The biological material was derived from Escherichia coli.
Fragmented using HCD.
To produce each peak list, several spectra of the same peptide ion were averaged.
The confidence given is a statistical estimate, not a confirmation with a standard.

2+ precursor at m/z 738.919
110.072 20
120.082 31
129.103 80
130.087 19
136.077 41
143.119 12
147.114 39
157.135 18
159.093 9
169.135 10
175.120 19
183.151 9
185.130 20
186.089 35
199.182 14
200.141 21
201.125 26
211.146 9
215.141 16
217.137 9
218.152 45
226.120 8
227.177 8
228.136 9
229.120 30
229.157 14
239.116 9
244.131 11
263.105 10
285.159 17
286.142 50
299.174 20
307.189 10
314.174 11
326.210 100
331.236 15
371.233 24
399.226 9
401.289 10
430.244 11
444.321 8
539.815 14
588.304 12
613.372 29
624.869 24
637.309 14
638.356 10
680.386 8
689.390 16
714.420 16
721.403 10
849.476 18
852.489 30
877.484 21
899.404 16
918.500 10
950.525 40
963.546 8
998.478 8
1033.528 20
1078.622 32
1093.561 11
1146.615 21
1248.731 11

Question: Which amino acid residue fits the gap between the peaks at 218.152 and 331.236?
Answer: The step is 113.084; leucine or isoleucine (L/I) has residue mass 113.084 and matches it.

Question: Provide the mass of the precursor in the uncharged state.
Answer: From (m/z − 1.00728) × 2 we get 1475.823 Da.

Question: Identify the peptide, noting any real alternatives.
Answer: VEGIKTFEELLAK, 99%

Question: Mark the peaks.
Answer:
120.08,imm F
129.10,y1-H2O+
130.09,y1-NH3+
147.11,y1+
200.14,y2-H2O+
201.13,a2+
218.15,y2+
229.12,b2+
286.14,b3+
331.24,y3+
371.23,a4+
399.23,b4+
444.32,y4+
539.82,y9++
624.87,y11++
680.39,y12-H2O++
689.39,y12++
849.48,y7+
950.53,y8+
1033.53,b9+
1078.62,y9+
1146.62,b10+
1248.73,y11+

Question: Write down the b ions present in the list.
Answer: b2, b3, b4, b9 and b10.

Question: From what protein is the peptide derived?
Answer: Nitrite reductase (NADH) large subunit (nirB, P08201), residues 502 to 514.